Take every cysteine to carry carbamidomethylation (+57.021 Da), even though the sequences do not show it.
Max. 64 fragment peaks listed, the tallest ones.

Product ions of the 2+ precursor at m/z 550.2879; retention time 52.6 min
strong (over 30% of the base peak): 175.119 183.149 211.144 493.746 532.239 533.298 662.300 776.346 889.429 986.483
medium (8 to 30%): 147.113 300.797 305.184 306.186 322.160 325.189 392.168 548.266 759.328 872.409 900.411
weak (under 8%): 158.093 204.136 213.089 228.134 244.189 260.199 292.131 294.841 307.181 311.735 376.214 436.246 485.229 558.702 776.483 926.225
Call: IPLNNGVGCR
How sure: 99%
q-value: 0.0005; Order not fixed by the main ion series: G6-V7, G8-C9
Fragment ions: y_1 = 175.119 | y_3 = 392.168 | y_5 = 548.266 | y_6 = 662.300 | y_7 = 776.346 | y_8 = 889.429 | y_9 = 986.483 | y_9^2+ = 493.746 | b_2 = 211.144 | y_1-NH3 = 158.093 | y_8-NH3 = 872.409 | y_9-NH3^2+ = 485.229 | a_2 = 183.149 | int LN = 228.134 | int PLN = 325.189

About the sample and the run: This one is from Rattus norvegicus. Experimental condition: strain: Sprague-Dawley; material: liver; treatment: none (standard diet alone); dose: 0 mg/kg body weight; medium: standard diet; time: 12 weeks. Proteolysis was carried out with trypsin. Data were collected with HCD fragmentation on Q Exactive.